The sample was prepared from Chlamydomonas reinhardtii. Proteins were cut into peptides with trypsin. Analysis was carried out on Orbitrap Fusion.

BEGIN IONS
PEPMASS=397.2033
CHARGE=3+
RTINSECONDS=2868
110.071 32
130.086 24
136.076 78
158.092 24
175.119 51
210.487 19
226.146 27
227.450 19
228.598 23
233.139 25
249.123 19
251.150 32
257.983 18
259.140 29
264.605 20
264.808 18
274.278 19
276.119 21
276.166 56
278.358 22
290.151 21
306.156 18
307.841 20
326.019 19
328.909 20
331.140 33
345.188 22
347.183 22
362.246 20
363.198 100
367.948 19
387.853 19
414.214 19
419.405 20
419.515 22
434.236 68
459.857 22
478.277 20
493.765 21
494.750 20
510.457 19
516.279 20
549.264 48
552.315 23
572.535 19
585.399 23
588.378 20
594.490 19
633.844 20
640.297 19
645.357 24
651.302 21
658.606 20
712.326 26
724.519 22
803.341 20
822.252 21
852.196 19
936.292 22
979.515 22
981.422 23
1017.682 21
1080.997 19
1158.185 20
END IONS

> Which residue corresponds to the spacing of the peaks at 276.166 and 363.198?
Taking the difference yields 87.032, in agreement with serine (S), residue mass 87.032.

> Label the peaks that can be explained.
{"y1 +R": 175.12, "y2 +T": 276.17, "y3 +S": 363.20, "y4 +A": 434.24, "y5 +D": 549.26, "y6 +Y": 712.33, "b4": 478.28, "y1-NH3": 158.09, "y2-NH3": 259.14, "y3-H2O": 345.19, "b3-H2O": 347.18, "internal HLY": 414.21, "H immonium": 110.07, "Y immonium": 136.08}

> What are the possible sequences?
NLHLYDASTR
Match confidence: firm
Other contenders: none in contention

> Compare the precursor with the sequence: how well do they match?
Referenced to the computed m/z of 397.2035, the error is -0.6 ppm.